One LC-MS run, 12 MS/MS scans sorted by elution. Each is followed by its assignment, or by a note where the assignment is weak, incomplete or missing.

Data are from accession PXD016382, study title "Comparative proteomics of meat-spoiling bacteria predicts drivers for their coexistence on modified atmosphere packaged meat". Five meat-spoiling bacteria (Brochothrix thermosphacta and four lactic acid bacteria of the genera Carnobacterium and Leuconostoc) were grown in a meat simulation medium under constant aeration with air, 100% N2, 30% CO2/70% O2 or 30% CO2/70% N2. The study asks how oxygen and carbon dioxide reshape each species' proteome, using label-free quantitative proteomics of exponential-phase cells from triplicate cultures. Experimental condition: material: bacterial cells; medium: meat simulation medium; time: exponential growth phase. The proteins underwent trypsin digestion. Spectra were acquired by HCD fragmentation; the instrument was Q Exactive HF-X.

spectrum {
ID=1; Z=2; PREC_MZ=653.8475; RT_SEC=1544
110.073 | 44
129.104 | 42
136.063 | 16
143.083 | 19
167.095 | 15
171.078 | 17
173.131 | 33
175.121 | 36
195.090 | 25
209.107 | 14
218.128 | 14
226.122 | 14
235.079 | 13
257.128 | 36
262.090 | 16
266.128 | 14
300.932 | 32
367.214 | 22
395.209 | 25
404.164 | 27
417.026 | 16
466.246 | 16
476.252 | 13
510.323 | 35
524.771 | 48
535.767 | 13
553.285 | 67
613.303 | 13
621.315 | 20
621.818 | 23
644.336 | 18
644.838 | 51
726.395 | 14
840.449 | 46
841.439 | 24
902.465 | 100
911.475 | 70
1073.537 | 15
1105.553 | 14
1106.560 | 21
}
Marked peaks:
- imm. H, 110.07
- GH-CO internal, 167.10
- a2, 173.13
- y1, 175.12
- GH internal, 195.09
- HA internal, 209.11
- GHA internal, 266.13
- a4, 367.21
- b4, 395.21
- b5, 466.25
- y4, 510.32
- y9²⁺, 524.77
- y10²⁺, 553.29
- p-H2O²⁺, 644.34
- p-NH3²⁺, 644.84
- y6, 726.40
- y7, 840.45
- y8, 911.48
- y10, 1105.55
- y10 13C, 1106.56
Ranked matches:
1. SIGHANTDVHVR selected as M+1 - 99%
Intensity explained: 56%
Cleavages seen: 7 of 11

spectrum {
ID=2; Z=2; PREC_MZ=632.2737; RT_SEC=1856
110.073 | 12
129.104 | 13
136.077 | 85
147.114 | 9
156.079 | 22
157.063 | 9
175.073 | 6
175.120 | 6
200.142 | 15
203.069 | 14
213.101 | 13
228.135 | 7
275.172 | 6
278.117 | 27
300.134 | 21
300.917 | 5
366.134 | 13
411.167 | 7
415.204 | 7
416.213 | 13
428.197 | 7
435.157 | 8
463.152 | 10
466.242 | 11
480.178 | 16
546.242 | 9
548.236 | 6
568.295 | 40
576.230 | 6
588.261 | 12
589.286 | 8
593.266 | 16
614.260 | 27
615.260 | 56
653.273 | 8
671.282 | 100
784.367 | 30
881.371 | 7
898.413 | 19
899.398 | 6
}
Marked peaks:
- imm. H, 110.07
- imm. Y, 136.08
- y1, 156.08
- a2, 175.07
- NL-CO internal, 200.14
- b2, 203.07
- y2, 213.10
- NL internal, 228.14
- YN internal, 278.12
- y3, 300.13
- b3, 366.13
- y4-NH3, 411.17
- y4, 428.20
- b4-NH3, 463.15
- b4, 480.18
- b5, 593.27
- y6, 614.26
- y7-H2O, 653.27
- y7, 671.28
- y8, 784.37
- y9, 898.41
Ranked matches:
1. SDYNLGGEQSGH - 99%
Intensity explained: 67%
Cleavages seen: 9 of 11

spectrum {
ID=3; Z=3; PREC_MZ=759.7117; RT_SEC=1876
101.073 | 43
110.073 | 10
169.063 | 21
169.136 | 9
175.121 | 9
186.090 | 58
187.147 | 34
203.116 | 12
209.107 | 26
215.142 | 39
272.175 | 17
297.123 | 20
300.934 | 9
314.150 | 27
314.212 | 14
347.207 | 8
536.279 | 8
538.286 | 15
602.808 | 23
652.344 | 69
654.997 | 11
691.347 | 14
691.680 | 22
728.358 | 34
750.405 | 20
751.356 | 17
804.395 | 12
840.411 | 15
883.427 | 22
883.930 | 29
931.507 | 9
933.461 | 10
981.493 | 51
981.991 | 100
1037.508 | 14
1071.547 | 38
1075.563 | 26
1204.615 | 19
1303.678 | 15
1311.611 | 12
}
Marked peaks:
- imm. Q, 101.07
- imm. H, 110.07
- b2-NH3, 169.06
- y1, 175.12
- b2, 186.09
- y2, 272.18
- b3-NH3, 297.12
- b3, 314.15
- y9²⁺, 536.28
- y14²⁺, 804.40
- y16²⁺, 883.43
- y16²⁺ 13C, 883.93
- y18²⁺, 981.49
- y18²⁺ 13C, 981.99
- y9, 1071.55
Ranked matches:
1. GQQPVSASSQAYPHGEHEIPR selected as M+2 - 90%
Intensity explained: 48%
Cleavages seen: 7 of 20

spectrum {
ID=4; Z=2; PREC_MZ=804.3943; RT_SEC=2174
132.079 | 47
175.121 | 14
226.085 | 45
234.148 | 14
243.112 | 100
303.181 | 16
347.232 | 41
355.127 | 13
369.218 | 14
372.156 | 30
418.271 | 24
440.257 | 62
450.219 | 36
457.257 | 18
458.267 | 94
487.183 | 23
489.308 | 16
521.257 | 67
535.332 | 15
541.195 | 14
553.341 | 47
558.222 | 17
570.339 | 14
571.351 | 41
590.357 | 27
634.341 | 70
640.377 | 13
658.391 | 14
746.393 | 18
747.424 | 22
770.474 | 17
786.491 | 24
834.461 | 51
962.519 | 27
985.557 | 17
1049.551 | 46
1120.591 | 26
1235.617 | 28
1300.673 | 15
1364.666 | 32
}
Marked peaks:
- y1, 175.12
- b2-NH3, 226.09
- b2, 243.11
- y2, 303.18
- b3-NH3, 355.13
- b3, 372.16
- y3, 450.22
- y4-CH4SO, 457.26
- b4, 487.18
- y4, 521.26
- b5-NH3, 541.20
- b5, 558.22
- y5-CH4SO, 570.34
- y5, 634.34
- y6, 747.42
- y7, 834.46
- y8, 962.52
- y9-CH4SO, 985.56
- y9, 1049.55
- y10, 1120.59
- y11, 1235.62
- y12, 1364.67
Ranked matches:
1. NQEDASQSILAM(+15.99)QR selected as M+1 - 99%
Intensity explained: 57%
Cleavages seen: 12 of 13

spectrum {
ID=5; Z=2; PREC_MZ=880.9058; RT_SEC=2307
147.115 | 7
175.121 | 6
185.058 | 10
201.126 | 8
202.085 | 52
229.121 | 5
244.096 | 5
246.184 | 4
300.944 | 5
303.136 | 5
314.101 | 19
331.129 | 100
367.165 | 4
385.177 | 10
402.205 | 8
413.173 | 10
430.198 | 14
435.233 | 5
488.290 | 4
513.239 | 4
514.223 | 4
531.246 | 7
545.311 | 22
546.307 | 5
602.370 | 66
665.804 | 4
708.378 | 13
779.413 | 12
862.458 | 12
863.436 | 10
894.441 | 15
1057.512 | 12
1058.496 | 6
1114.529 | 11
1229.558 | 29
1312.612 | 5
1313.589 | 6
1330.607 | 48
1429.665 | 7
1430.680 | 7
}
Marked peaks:
- y1, 147.12
- b2-NH3, 185.06
- VT internal, 201.13
- b2, 202.09
- EV internal, 229.12
- NE internal, 244.10
- y2, 246.18
- a3, 303.14
- b3-NH3, 314.10
- b3, 331.13
- a4, 402.21
- b4-NH3, 413.17
- b4, 430.20
- y4, 488.29
- b5-H2O, 513.24
- b5-NH3, 514.22
- b5, 531.25
- y5, 545.31
- y12²⁺, 665.80
- y6, 708.38
- y7, 779.41
- y8, 894.44
- y9, 1057.51
- y10, 1114.53
- y11, 1229.56
- y12-NH3, 1313.59
- y12, 1330.61
- y13, 1429.67
- y13 13C, 1430.68
Ranked matches:
1. SNEVTN(+0.98)GYDAYGNQVK selected as M+1 - 90%
Intensity explained: 77%
Cleavages seen: 13 of 15

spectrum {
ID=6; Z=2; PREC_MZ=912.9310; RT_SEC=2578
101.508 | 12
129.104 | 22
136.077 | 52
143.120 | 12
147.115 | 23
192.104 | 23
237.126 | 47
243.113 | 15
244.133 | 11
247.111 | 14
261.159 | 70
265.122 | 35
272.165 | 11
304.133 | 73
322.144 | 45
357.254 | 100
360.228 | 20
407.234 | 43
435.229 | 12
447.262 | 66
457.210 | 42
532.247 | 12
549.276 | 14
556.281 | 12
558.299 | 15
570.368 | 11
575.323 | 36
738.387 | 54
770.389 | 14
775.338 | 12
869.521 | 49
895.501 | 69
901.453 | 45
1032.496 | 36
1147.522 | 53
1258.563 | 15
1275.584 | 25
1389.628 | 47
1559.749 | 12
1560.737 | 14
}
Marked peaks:
- y1-H2O, 129.10
- imm. Y, 136.08
- y1, 147.12
- a2, 237.13
- NQ internal, 243.11
- y2-NH3, 244.13
- b2-H2O, 247.11
- y2, 261.16
- b2, 265.12
- TGL internal, 272.17
- b3-H2O, 304.13
- b3, 322.14
- y3, 360.23
- a4, 407.23
- b4, 435.23
- y4, 447.26
- b5-NH3, 532.25
- b5, 549.28
- y5-NH3, 558.30
- y5, 575.32
- y6, 738.39
- b7-NH3, 775.34
- y7, 901.45
- y8, 1032.50
- y9, 1147.52
- y10-NH3, 1258.56
- y10, 1275.58
- y11, 1389.63
- y13, 1559.75
Ranked matches:
1. YTGLNQDMYYQSVNK selected as M+1 - 99%
Intensity explained: 72%
Cleavages seen: 13 of 14

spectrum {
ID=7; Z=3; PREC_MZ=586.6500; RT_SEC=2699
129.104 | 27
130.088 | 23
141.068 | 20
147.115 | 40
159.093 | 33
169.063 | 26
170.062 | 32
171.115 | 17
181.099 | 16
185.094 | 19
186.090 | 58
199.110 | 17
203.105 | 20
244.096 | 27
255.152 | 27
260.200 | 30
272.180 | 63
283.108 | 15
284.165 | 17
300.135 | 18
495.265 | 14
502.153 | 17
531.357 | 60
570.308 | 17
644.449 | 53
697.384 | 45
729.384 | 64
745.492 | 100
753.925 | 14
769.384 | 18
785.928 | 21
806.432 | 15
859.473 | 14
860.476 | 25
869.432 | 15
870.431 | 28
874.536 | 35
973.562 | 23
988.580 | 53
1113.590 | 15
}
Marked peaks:
- y1-NH3, 130.09
- y1, 147.12
- imm. W, 159.09
- a2, 272.18
- y13²⁺, 729.38
- y14²⁺, 785.93
Ranked matches:
1. WIGPRPETIELM(+15.99)GNK selected as M+1 - 50%

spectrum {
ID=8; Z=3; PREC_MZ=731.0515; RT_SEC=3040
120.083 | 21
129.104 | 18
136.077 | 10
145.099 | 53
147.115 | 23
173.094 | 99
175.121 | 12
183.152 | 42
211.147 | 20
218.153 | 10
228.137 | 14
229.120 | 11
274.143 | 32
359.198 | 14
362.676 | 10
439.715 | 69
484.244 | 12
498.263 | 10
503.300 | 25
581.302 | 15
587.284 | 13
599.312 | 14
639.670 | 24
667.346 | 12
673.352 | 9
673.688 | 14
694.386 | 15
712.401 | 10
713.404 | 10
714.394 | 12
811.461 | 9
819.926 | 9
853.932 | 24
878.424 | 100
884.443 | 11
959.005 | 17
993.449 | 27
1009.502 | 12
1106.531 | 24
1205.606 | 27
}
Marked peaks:
- y1-H2O, 129.10
- a2, 145.10
- y1, 147.12
- b2, 173.09
- PI-CO internal, 183.15
- PI internal, 211.15
- LD internal, 229.12
- b3, 274.14
- y3, 359.20
- y7²⁺, 362.68
- y9²⁺, 439.72
- PISEA internal, 498.26
- y6, 587.28
- PISEAT internal, 599.31
- y19³⁺, 639.67
- y20³⁺, 673.35
- y20³⁺ 13C, 673.69
- y17²⁺, 853.93
- y9, 878.42
- y19²⁺, 959.01
- y10, 993.45
- y11, 1106.53
- y12, 1205.61
Ranked matches:
1. TATPISEATIVLDPGHGGNPDK selected as M+1 - 99%
Intensity explained: 76%
Cleavages seen: 11 of 21

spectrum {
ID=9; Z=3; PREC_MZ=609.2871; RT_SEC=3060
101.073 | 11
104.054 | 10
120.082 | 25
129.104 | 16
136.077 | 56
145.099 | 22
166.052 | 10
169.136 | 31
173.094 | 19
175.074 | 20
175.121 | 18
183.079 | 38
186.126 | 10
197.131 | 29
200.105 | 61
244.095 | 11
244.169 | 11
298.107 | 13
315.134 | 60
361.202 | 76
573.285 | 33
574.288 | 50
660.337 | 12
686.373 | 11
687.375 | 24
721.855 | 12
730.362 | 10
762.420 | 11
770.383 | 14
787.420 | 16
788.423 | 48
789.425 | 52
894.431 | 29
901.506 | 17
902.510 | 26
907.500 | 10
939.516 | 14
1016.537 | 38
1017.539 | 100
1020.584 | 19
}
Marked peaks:
- imm. F, 120.08
- imm. Y, 136.08
- a2, 175.07
- y1, 175.12
- y11²⁺, 730.36
- y7, 939.52
Ranked matches:
1. DSYDNYQFNDIFKR selected as M+1 - 45%

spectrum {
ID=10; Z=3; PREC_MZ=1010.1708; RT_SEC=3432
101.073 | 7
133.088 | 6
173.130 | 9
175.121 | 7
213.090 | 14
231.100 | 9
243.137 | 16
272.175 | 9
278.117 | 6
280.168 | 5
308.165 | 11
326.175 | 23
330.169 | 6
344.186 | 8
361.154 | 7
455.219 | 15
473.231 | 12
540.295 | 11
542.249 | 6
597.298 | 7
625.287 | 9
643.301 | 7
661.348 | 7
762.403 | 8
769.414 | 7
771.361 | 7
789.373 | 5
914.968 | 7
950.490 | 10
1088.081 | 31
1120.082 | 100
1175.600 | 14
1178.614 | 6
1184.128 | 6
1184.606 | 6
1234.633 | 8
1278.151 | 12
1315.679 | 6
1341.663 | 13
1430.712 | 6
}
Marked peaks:
- imm. Q, 101.07
- y1, 175.12
- b2-H2O, 213.09
- b2, 231.10
- LE internal, 243.14
- b3-H2O, 326.18
- LES internal, 330.17
- b3, 344.19
- b4-H2O, 455.22
- b4, 473.23
- b5-H2O, 542.25
- PELAAD internal, 597.30
- b6-H2O, 643.30
- y7, 661.35
- y8, 762.40
- b7-H2O, 771.36
- b7, 789.37
- y18²⁺, 914.97
- y19²⁺, 950.49
- y22-CH4SO²⁺, 1088.08
- y22²⁺, 1120.08
- y23-NH3²⁺, 1175.60
- y12, 1178.61
- y24²⁺, 1234.63
- y25²⁺, 1278.15
- y13, 1315.68
- y14, 1430.71
Ranked matches:
1. ETLESTQPELAADVIDHGM(+15.99)VLTGGGAMLR selected as M+1 - 90%
Intensity explained: 78%
Cleavages seen: 13 of 28

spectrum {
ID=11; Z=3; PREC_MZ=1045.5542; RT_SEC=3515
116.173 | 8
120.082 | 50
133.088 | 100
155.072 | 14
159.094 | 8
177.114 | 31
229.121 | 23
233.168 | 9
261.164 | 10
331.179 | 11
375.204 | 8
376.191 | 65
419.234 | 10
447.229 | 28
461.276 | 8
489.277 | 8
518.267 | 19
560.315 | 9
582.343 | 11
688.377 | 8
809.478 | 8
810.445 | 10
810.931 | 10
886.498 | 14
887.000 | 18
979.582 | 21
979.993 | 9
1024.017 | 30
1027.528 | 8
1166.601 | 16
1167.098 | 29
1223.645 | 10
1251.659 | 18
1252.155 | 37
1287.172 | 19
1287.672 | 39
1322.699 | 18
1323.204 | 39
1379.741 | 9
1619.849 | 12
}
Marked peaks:
- imm. F, 120.08
- imm. W, 159.09
- b2, 229.12
- b3, 376.19
- DFLA internal, 447.23
- b4, 489.28
- b5, 560.32
- y5, 582.34
- b7, 688.38
- y7, 809.48
- y9, 979.58
- y21²⁺, 1166.60
- y21²⁺ 13C, 1167.10
- y23²⁺, 1251.66
- y23²⁺ 13C, 1252.16
- y24²⁺, 1287.17
- y24²⁺ 13C, 1287.67
- y25²⁺, 1322.70
- y25²⁺ 13C, 1323.20
- y14, 1619.85
Ranked matches:
1. IDFLAAGIGNIHGAYPDNWQGLNLGHLQK selected as M+2 - 85%
Intensity explained: 57%
Cleavages seen: 11 of 28

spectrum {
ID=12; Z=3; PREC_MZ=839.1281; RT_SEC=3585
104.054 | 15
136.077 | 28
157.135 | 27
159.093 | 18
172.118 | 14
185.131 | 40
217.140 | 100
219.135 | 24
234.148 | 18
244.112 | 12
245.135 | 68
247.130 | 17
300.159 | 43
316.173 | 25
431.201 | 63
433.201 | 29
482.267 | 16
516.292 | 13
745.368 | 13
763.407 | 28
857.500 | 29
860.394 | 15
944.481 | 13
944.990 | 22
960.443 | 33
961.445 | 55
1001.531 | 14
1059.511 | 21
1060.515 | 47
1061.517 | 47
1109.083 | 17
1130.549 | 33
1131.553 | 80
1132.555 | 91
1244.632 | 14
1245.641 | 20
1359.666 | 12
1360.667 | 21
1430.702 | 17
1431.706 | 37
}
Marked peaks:
- imm. Y, 136.08
- a2, 157.14
- b2, 185.13
- y2, 234.15
- y7, 763.41
- y16²⁺, 944.48
- y16²⁺ 13C, 944.99
Ranked matches:
1. ALLSQISQDYYLNKLPFGDISK selected as M+2 - 60%